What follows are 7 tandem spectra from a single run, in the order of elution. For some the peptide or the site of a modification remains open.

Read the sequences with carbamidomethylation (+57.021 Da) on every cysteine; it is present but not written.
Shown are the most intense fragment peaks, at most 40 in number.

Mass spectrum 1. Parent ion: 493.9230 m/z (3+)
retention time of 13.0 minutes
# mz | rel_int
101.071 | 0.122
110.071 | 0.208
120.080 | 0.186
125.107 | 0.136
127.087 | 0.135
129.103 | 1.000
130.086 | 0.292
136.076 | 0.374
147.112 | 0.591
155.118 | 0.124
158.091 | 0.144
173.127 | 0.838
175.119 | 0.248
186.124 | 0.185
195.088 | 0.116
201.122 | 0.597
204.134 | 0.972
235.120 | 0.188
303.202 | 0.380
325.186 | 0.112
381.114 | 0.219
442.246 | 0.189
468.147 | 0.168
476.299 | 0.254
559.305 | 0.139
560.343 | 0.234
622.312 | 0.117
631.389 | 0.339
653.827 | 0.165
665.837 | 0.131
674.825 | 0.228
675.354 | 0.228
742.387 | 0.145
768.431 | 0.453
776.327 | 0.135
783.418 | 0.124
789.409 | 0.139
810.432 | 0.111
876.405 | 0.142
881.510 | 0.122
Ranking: unidentified

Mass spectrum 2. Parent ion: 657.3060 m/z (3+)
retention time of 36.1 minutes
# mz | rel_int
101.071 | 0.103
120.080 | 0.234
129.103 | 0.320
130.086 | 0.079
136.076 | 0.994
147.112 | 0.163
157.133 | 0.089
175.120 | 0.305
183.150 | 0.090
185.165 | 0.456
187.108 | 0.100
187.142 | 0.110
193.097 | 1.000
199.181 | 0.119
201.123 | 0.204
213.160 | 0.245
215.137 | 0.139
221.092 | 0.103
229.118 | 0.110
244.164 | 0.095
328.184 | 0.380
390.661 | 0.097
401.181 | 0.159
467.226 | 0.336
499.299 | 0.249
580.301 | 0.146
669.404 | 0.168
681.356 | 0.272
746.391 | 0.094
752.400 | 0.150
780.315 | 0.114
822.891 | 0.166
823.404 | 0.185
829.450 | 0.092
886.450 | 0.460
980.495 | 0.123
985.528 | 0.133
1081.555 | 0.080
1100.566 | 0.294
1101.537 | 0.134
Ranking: no peptide assigned

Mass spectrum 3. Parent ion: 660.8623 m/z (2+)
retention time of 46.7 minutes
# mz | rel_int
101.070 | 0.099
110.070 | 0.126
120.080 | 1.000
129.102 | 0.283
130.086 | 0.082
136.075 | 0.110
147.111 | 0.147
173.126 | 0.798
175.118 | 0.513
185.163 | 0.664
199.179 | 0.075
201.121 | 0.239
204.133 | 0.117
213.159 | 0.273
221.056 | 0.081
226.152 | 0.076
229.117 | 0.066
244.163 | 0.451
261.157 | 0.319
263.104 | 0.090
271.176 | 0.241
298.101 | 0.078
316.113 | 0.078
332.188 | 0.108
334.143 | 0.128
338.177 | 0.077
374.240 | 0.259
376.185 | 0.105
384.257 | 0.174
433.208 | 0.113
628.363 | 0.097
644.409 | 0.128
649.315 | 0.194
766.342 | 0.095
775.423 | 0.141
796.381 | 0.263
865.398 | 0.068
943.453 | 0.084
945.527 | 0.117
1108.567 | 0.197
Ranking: not identified

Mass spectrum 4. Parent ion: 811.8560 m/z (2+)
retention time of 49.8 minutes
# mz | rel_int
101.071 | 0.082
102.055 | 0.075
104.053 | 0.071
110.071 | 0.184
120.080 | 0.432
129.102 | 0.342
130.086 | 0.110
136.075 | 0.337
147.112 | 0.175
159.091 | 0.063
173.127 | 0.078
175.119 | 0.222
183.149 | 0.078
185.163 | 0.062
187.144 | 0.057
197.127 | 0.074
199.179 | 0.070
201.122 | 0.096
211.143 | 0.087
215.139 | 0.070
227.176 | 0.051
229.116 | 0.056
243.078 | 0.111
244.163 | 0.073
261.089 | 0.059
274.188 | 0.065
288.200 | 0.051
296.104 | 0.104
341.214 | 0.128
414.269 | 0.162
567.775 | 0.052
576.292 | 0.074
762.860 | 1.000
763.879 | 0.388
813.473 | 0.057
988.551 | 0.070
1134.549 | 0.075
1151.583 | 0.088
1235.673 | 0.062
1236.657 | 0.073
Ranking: none found

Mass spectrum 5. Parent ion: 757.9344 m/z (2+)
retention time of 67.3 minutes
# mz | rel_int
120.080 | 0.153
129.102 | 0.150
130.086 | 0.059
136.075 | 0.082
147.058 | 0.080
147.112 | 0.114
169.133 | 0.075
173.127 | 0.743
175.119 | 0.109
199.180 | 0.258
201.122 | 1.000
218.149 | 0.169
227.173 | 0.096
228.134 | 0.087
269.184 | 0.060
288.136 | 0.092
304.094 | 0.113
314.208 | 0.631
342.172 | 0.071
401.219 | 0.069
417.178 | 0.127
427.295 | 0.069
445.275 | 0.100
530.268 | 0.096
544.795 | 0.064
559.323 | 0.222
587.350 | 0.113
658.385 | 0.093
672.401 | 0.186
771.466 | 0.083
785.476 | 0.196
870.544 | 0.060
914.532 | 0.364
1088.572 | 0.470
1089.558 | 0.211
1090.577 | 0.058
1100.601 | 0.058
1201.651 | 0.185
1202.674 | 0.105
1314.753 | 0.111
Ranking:
#1 SLILMPSTIGNLQK [toss-up, 40%]
#2 SLIMLPSTIGNLQK [long shot, 35%]
These differ by one swap of neighbours.
Fragment matches (first sequence): 147.112 is y1; 559.323 is y5; 672.401 is y6; 1088.572 is y10; 544.795 is y10++; 1201.651 is y11; 1314.753 is y12; 201.122 is b2; 314.208 is b3; 427.295 is b4; 129.102 is y1-H2O; 130.086 is y1-NH3; 173.127 is a2; 228.134 is NL internal; 417.178 is MPST internal

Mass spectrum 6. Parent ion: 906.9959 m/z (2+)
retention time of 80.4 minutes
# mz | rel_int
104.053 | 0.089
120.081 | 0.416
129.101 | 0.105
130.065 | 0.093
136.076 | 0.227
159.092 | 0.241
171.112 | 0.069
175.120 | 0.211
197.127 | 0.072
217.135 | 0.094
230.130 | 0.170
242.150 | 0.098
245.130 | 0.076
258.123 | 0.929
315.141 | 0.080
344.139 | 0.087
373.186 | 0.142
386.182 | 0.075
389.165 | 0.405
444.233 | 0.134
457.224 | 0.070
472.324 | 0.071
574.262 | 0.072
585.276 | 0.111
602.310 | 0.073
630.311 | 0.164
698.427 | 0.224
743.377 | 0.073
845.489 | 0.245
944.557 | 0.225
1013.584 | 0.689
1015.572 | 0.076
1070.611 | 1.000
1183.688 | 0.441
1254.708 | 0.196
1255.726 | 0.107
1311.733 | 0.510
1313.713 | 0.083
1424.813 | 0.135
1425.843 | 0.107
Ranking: not identified

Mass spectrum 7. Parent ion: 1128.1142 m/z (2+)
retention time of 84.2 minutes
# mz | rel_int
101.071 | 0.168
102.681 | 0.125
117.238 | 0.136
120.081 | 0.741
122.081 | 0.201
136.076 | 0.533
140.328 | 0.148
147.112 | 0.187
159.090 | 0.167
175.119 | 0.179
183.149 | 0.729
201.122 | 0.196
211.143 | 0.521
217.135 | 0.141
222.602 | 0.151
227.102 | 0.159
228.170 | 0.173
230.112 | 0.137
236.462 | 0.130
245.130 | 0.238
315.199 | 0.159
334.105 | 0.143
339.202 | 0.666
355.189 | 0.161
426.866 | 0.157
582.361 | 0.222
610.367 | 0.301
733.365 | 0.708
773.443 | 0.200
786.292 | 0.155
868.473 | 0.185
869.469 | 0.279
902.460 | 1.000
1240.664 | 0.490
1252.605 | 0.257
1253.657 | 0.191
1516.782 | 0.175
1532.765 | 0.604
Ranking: unidentified

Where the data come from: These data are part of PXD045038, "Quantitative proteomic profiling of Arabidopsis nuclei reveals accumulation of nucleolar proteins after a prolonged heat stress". Organism of origin: Arabidopsis thaliana. The sample: strain: Col-0; material: seedling nuclei; time: 15-day-old seedlings; medium: MS medium with 1% sucrose; extract: nuclear protein extract. Digestion protease: trypsin. Instrument of acquisition: Q Exactive Plus.